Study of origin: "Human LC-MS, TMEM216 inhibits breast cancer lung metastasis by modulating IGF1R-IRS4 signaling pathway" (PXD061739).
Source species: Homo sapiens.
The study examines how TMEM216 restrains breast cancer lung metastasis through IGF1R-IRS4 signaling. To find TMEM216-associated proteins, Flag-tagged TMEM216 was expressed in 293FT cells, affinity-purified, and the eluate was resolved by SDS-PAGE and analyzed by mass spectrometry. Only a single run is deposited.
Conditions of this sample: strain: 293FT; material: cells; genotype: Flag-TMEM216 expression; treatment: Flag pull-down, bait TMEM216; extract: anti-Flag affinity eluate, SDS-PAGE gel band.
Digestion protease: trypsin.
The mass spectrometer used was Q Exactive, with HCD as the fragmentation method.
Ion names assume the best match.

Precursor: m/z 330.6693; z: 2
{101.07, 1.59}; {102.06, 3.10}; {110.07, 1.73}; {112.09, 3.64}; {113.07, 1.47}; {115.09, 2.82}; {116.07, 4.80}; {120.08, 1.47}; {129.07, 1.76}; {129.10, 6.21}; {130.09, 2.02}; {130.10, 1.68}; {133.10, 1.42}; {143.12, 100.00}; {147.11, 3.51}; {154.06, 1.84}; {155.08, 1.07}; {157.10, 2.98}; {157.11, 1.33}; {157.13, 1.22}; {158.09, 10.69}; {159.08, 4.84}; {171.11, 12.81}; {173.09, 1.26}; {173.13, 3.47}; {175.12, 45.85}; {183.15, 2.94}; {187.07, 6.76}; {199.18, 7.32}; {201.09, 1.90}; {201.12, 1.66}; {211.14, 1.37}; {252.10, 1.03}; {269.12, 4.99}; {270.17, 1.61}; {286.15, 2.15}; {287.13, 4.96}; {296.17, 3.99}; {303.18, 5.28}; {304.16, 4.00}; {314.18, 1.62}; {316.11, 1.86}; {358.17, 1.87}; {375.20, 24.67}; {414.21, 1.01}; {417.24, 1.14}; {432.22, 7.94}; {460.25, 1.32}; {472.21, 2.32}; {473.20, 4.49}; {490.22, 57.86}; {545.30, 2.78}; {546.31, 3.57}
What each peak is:
m/z 143.12: a2
m/z 490.22: y5
m/z 375.20: y4
m/z 171.11: b2
m/z 129.10: y1-H2O
m/z 473.20: y5-NH3
m/z 147.11: y1
m/z 472.21: y5-H2O
m/z 130.09: y1-NH3
m/z 358.17: y4-NH3
Proposed sequence: GIDGNGK, 75%; none of these, 25%